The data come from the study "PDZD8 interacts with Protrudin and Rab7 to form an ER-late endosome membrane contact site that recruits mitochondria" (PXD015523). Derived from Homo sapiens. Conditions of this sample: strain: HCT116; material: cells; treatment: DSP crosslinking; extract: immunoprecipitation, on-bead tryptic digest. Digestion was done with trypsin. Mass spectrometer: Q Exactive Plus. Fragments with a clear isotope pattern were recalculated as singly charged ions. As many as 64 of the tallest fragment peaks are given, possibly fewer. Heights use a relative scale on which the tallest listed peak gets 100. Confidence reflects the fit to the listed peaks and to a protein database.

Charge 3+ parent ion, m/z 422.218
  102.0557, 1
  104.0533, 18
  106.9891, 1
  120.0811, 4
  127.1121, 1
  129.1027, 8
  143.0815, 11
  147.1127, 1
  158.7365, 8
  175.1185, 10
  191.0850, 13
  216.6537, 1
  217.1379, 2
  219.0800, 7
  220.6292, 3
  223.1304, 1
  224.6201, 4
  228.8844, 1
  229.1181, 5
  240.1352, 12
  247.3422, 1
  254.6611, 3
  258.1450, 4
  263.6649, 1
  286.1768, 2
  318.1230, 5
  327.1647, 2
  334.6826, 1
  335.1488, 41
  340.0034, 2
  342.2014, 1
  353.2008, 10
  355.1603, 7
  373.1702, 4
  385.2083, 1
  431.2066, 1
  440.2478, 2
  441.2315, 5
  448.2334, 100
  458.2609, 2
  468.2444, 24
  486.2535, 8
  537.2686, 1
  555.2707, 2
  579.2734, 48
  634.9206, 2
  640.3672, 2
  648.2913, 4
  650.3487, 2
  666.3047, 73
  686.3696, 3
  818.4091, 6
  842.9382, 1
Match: EKDLLSMLC[Carbamidomethyl]R (near certain, 99%)
Modifications: carbamidomethylation on C9; Molecular formula: C52H93N15O17S2; Calculated mass: 1263.6315 Da; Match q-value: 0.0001; Protein: Syntabulin (SYBU, Q9NX95); Protein positions: 201-210; Order not shown by the fragments: E1-K2
Assigned peaks:
  102.0557, 1 = a1
  104.0533, 18 = imm M
  106.9891, 1 = n/a
  120.0811, 4 = n/a
  127.1121, 1 = n/a
  129.1027, 8 = n/a
  143.0815, 11 = n/a
  147.1127, 1 = n/a
  158.7365, 8 = n/a
  175.1185, 10 = y1
  191.0850, 13 = int(SM-CO)
  216.6537, 1 = n/a
  217.1379, 2 = n/a
  219.0800, 7 = int(SM)
  220.6292, 3 = n/a
  223.1304, 1 = n/a
  224.6201, 4 = y3^2
  228.8844, 1 = n/a
  229.1181, 5 = int(DL)
  240.1352, 12 = b2-H2O
  247.3422, 1 = n/a
  254.6611, 3 = n/a
  258.1450, 4 = b2
  263.6649, 1 = n/a
  286.1768, 2 = n/a
  318.1230, 5 = y2-NH3
  327.1647, 2 = n/a
  334.6826, 1 = b6-H2O^2
  335.1488, 41 = y2
  340.0034, 2 = n/a
  342.2014, 1 = int(DLL)
  353.2008, 10 = n/a
  355.1603, 7 = b3-H2O
  373.1702, 4 = b3
  385.2083, 1 = n/a
  431.2066, 1 = y3-NH3
  440.2478, 2 = n/a
  441.2315, 5 = n/a
  448.2334, 100 = y3
  458.2609, 2 = a4
  468.2444, 24 = b4-H2O
  486.2535, 8 = b4
  537.2686, 1 = n/a
  555.2707, 2 = n/a
  579.2734, 48 = y4
  634.9206, 2 = n/a
  640.3672, 2 = n/a
  648.2913, 4 = y5-H2O
  650.3487, 2 = n/a
  666.3047, 73 = y5
  686.3696, 3 = b6
  818.4091, 6 = n/a
  842.9382, 1 = n/a